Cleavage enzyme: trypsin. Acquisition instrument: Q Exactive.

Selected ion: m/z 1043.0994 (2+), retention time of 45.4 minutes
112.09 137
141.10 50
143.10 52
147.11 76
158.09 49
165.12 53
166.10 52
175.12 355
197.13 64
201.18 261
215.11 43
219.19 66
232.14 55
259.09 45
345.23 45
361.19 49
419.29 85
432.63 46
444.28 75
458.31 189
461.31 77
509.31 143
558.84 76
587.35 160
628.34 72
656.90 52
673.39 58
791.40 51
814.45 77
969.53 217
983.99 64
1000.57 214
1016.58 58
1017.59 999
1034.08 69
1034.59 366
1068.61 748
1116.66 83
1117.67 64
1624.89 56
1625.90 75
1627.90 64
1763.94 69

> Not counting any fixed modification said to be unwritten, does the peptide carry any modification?
Yes, the following: an iTRAQ 8-plex tag on the N-terminus.

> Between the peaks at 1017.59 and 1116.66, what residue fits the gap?
Peak-to-peak difference 99.07; matches valine (V), residue mass 99.07.

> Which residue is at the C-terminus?
Arginine, i.e. R.

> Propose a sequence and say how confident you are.
  [+304.2054]-RTGAIVDVPVGEELLGR | 0.99

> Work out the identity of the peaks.
Imm-R-NH3 = 112.09; y1-NH3 = 158.09; y1 = 175.12; int(VP) = 197.13; y2-NH3 = 215.11; y2 = 232.14; int(EE) = 259.09; y3 = 345.23; y4 = 458.31; b1 = 461.31; b8++ = 558.84; y5 = 587.35; b10++ = 656.90; b4-NH3 = 673.39; b13++ = 814.45; y9 = 969.53; b7-NH3 = 1000.57; b7 = 1017.59; p-H2O++ = 1034.08; p-NH3++ = 1034.59; y10 = 1068.61; b8 = 1116.66; y16 = 1624.89; y16 13C = 1625.90; b13 = 1627.90

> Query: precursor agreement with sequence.
The error is -2.6 ppm, given a calculated m/z of 1043.1021.

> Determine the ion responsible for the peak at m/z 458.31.
The peak at m/z 458.31 is the ion y4, which here means the last 4 residues (LLGR), charge 1+.

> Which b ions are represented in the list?
b1, b7, b8, b10 and b13.

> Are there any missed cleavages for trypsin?
Yes, 1; the enzyme did not cut after R1.